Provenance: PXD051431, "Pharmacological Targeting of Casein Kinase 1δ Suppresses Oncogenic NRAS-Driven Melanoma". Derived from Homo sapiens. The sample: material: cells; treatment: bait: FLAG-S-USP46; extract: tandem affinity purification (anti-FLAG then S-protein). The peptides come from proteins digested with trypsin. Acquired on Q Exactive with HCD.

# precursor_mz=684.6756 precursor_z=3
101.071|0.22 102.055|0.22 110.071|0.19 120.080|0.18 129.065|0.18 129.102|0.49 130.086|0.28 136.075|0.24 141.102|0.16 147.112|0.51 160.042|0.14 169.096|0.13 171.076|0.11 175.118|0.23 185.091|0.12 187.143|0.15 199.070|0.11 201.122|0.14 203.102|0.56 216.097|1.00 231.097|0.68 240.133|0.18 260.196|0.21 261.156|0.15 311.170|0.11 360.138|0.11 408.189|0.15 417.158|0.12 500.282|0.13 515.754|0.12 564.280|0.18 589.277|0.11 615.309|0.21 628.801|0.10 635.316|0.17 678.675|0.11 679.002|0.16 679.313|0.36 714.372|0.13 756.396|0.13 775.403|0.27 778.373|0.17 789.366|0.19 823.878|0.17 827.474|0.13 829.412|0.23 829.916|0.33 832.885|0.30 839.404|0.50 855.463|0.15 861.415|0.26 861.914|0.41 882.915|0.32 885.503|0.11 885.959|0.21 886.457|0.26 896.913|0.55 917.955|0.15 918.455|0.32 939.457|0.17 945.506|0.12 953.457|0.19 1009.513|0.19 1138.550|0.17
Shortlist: unknown
Precursor neutral mass: 2051.005 Da